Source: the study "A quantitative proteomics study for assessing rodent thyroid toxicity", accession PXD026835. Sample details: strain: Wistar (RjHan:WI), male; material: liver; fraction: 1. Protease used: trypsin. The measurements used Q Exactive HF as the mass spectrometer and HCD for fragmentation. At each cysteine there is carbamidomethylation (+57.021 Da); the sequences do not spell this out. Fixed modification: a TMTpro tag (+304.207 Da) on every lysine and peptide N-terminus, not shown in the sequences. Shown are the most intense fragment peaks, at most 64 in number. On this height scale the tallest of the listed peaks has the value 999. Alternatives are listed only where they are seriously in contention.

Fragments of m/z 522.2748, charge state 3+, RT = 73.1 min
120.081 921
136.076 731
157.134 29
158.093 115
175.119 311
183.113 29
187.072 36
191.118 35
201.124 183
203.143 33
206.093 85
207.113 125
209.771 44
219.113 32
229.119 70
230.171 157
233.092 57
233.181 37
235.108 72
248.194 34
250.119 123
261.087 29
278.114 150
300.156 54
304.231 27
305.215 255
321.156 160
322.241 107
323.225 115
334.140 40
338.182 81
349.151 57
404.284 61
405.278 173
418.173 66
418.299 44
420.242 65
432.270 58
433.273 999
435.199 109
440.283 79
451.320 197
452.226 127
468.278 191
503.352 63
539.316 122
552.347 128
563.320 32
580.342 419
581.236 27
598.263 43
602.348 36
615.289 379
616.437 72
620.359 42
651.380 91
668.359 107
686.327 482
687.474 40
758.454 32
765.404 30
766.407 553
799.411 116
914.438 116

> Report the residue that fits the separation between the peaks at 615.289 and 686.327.
The gap comes to 71.038. The residue that fits is alanine (A), residue mass 71.037.

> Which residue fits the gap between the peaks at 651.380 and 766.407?
The gap amounts to 115.027; the matching residue is aspartate (D) at residue mass 115.027.

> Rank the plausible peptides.
1. QFADIAYNYR: secure

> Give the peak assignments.
175.12 = y(1), 338.18 = y(2), 452.23 = y(3), 615.29 = y(4), 686.33 = y(5), 799.41 = y(6), 914.44 = y(7), 433.27 = b(1), 580.34 = b(2), 651.38 = b(3), 766.41 = b(4), 158.09 = y(1)-NH3, 321.16 = y(2)-NH3, 435.20 = y(3)-NH3, 598.26 = y(4)-NH3, 563.32 = b(2)-NH3, 405.28 = a(1), 552.35 = a(2), 187.07 = internal AD, 191.12 = internal FA-CO, 201.12 = internal DI-CO, 207.11 = internal AY-CO, 219.11 = internal FA, 229.12 = internal DI, 235.11 = internal AY, 250.12 = internal YN-CO, 278.11 = internal YN, 300.16 = internal ADI, 334.14 = internal FAD, 349.15 = internal AYN, 120.08 = imm. F, 136.08 = imm. Y, 305.22 = cleaved tag